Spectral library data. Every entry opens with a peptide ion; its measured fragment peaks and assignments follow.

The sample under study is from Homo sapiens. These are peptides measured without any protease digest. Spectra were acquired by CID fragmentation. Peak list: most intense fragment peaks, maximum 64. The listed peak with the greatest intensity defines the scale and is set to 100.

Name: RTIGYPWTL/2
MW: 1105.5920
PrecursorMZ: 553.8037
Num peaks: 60
151.087 35
160.257 2
167.946 3
178.243 18
178.253 17
182.082 3
185.900 3
215.139 4 y2-H2O
223.081 3
233.149 6 y2
239.095 3
241.092 4
262.657 3
292.431 3
297.101 4
315.769 2
355.067 3
370.123 4
371.098 5
371.121 5
371.239 5 b3
372.121 10
429.727 3
435.755 5
446.140 3
453.745 29
456.240 4
465.745 4
470.237 11
479.243 57 b8-H2O^2
480.278 5
486.271 12
488.251 56 b8^2
498.273 11 y4-H2O
516.279 70 y4
521.790 4
529.686 3
530.795 4
535.530 6
535.787 5
536.188 13
536.291 11
544.530 3
561.291 3
562.295 11
591.323 100 b5
612.005 4
640.721 5
685.852 3
701.970 3
736.367 10 y6
858.413 5
870.508 5
871.495 4
874.452 20 b7
884.502 4
903.502 5
940.521 5
960.168 3
975.492 15 b8
Posterior probability: 0.99

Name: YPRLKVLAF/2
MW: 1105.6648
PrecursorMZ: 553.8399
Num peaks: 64
151.088 24
161.987 2
166.085 7 y1
178.250 26
188.070 2
205.096 2
222.722 2
223.080 2
223.107 3
237.122 3 y2
365.944 3
371.098 2
372.119 3
389.201 2
406.740 2
414.756 3
421.784 10
422.237 2
428.213 3
435.780 8 b7^2
436.282 8 b7^2 M+1
439.162 13
440.164 17
448.787 8
457.301 28
462.787 2 b8-NH3^2
471.299 54 b8^2
471.719 3
480.063 6
480.304 13
487.753 6
498.073 9
504.418 2
518.022 2
521.565 2
529.550 2
530.304 3 b4
533.822 7
535.214 3
535.989 2
536.094 100
536.189 4
536.478 2
542.020 3
658.313 3
658.401 11 b5
705.217 2
708.400 2
717.394 4
719.373 3
729.438 10
739.463 4 b6-H2O
756.352 3
757.471 14 b6
763.579 2
778.533 5
828.508 2
829.404 2
845.462 2
870.555 19 b7
874.472 2
901.521 3
942.487 3
974.498 3
Posterior probability: 0.99

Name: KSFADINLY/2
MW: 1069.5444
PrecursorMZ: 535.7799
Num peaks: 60
151.087 3
165.054 6
175.086 1
178.244 3
178.254 1
182.081 24 y1
200.139 2 int. IN-CO
221.092 4
228.134 3 int. IN
239.094 3
241.091 1
281.049 4
283.030 1
290.113 1
295.164 8 y2
299.061 64
308.123 6
341.217 2 int. INL
359.028 2
363.203 1 b3
371.119 2
388.700 1 b7^2
392.180 3 y3-NH3
397.218 1
409.207 7 y3
415.036 4
422.732 1
424.080 2
431.244 11
434.238 5 b4
436.236 1 b8-H2O^2
443.245 1
445.241 18 b8^2
456.242 2 int. DINL
472.291 1
503.106 56
503.768 1
504.260 3
505.264 4 y4-NH3
512.774 3
517.242 1
517.766 1
518.259 2
519.137 34
549.265 9 b5
620.293 2 y5-NH3
637.317 1 y5
648.334 1
662.349 16 b6
722.419 1
761.381 2
763.415 9
776.392 23 b7
850.446 6
855.423 1 y7
871.468 2 b8-H2O
872.459 2
885.481 3
889.476 100 b8
924.440 1 y8-H2O
Posterior probability: 0.99

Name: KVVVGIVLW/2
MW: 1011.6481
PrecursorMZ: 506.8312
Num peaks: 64
151.034 7
151.057 8
151.071 19
151.078 14
151.087 81
151.097 48
151.104 7
151.119 15
157.133 7
178.248 58
188.071 29
205.097 42 y1
283.048 9
299.061 7
300.061 8
301.058 26
318.181 26 y2
327.238 17 b3
340.262 19
341.254 8
369.093 7
385.238 8
386.152 8
395.127 21
414.662 85
417.248 36 y3
419.032 14
426.304 27 b4
444.309 16
450.208 8
459.090 25
462.320 81
467.299 40
471.358 9
476.196 8
476.699 15
480.560 7
481.043 14
489.246 9
489.327 7
489.366 100
490.794 15
491.051 68
508.869 26
509.600 13
515.290 18
516.290 25
516.542 7
520.201 9
528.554 24
534.565 19
562.433 17
587.352 7 y5
596.410 48 b6
656.387 9
672.284 8
686.423 17 y6
695.481 42 b7
768.461 10
771.298 7
808.563 94 b8
809.472 9
828.317 66
898.403 7
Posterior probability: 0.99

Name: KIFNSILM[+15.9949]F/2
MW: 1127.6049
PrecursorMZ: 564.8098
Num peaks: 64
151.068 4
151.078 12
151.090 29
151.103 4
151.114 4
166.086 4 y1
178.247 33
185.164 4
188.070 20
205.096 17
213.159 13
219.076 11
242.186 4 b2
292.128 40
313.120 29 y2
315.206 10
355.269 4
360.227 13
385.718 10
389.255 3 b3
395.312 5
426.203 16 y3
446.750 3
459.251 80
465.431 4
468.273 4
473.755 26 b8-NH3^2
476.999 4
482.269 25 b8^2
486.271 4 b4-NH3
499.784 4
506.225 5
513.821 3
517.749 12
521.261 5
532.810 15 precursor-CH4SO^2
533.789 6
546.211 4
546.787 5
547.289 20
547.332 100
547.688 3
570.767 10
577.298 10
582.759 4
582.808 11
585.753 9
590.329 4 b5
603.022 10
623.356 3
703.409 17 b6
724.401 4
740.363 5 y6
770.428 66
774.414 14
816.498 39 b7
837.446 56
887.398 12
892.491 43
909.516 11
910.496 3
917.496 35
924.481 59
963.533 34 b8
Posterior probability: 0.99